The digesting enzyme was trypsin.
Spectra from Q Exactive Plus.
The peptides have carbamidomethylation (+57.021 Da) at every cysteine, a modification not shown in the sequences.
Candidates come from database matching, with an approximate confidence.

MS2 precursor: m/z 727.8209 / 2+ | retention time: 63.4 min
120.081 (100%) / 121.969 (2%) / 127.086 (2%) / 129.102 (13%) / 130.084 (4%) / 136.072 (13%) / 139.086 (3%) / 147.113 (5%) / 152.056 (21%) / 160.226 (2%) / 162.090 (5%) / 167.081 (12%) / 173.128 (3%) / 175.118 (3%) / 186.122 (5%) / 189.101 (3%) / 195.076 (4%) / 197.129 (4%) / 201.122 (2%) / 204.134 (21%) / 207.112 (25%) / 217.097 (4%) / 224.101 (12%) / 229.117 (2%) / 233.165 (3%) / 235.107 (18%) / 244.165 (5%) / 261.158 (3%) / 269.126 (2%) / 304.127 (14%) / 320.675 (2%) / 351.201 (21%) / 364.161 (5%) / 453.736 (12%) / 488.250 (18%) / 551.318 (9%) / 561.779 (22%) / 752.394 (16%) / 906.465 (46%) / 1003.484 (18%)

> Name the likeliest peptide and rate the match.
FSFS(ph)PGNSSLFGK [confident, 99%]

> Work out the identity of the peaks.
y1 at 147.113 | y2 at 204.134 | y3 at 351.201 | y5 at 551.318 | y7 at 752.394 | y9 at 906.465 | y9++ at 453.736 | b2 at 235.107 | y1-H2O at 129.102 | y1-NH3 at 130.084 | y2-H2O at 186.122 | y10-H3PO4++ at 488.250 | y11-H3PO4++ at 561.779 | b2-H2O at 217.097 | b3-H2O at 364.161 | a2 at 207.112 | SL-CO internal at 173.128 | SL internal at 201.122 | LF-CO internal at 233.165 | LF internal at 261.158 | PGN internal at 269.126 | Imm-F at 120.081

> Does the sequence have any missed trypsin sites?
The peptide contains none.

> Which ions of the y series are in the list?
y1, y2, y3, y5, y7 and y9.

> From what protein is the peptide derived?
Nuclear pore complex protein Nup50 (NUP50, Q9UKX7), residues 293 to 305.